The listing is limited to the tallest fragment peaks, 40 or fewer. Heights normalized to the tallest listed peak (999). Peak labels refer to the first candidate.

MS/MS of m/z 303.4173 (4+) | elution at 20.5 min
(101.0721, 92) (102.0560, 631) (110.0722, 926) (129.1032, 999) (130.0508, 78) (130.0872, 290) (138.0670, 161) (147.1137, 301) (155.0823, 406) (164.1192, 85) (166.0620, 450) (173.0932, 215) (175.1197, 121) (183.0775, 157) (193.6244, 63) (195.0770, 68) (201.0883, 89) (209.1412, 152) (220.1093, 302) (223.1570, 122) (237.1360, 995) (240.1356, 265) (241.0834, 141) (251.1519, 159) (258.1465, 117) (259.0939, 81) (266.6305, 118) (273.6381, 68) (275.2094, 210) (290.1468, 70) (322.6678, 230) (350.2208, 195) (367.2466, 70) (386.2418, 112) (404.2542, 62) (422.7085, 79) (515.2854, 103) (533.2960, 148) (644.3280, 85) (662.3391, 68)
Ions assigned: 147.1137 is y1 +K, 275.2094 is y2 +K, 404.2542 is y3 +E, 533.2960 is y4 +E, 662.3391 is y5 +E, 237.1360 is b2 +VH, 350.2208 is b3 +I, 129.1032 is y1-H2O, 130.0872 is y1-NH3, 386.2418 is y3-H2O, 193.6244 is y3-H2O(2+), 515.2854 is y4-H2O, 258.1465 is y4-H2O(2+), 644.3280 is y5-H2O, 322.6678 is y5-H2O(2+), 422.7085 is y7-NH3(2+), 209.1412 is a2, 173.0932 is internal AE-CO, 183.0775 is internal AE-H2O, 201.0883 is internal AE, 223.1570 is internal HI-CO, 241.0834 is internal EE-H2O, 251.1519 is internal HI, 259.0939 is internal EE, 101.0721 is imm(Q), 102.0560 is imm(E), 110.0722 is imm(H)
First choice: VHIQAEEEKK
Estimated confidence: 0.99
PTMs: none | Calculated mass: 1209.6354 Da | Precursor error: +3.9 ppm | Intensity explained: 75% | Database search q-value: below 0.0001 | Taxon: Candida albicans | Measured neutral mass: 1209.640 Da

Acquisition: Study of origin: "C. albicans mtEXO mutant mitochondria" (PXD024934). The origin of the sample is Candida albicans. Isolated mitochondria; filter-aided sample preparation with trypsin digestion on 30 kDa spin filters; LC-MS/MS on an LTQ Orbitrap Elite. Experimental condition: material: isolated mitochondria; extract: FASP trypsin digest. Protease: trypsin. Fragmentation: HCD; instrument: LTQ Orbitrap Elite.